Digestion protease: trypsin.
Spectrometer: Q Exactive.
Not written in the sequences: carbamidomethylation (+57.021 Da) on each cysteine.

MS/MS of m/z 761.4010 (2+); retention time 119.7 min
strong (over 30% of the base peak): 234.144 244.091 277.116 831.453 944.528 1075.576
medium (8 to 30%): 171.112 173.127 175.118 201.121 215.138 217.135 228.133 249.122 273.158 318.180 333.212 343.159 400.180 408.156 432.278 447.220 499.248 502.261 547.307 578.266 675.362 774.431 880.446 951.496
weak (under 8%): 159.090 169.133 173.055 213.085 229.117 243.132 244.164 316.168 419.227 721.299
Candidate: AVFEMLGVQDVVSK (0.99)
Mods: none | Calculated mass: 1520.7909 Da | Precursor mass error: -2.2 ppm | Share of listed intensity explained: 75% | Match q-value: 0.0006 | Measured neutral mass: 1520.787 Da | Order not fixed by the main ion series: A1-V2, S13-K14
Fragment matches:
- b2, 171.112
- internal VQ, 228.133
- y2, 234.144
- internal QD, 244.091
- internal FE-28, 249.122
- internal FE, 277.116
- b3, 318.180
- y3, 333.212
- internal VQD, 343.159
- internal GVQD, 400.180
- internal FEM, 408.156
- a4, 419.227
- y4, 432.278
- b4, 447.220
- y5, 547.307
- b5, 578.266
- y6, 675.362
- y7, 774.431
- y8, 831.453
- y9, 944.528
- y10, 1075.576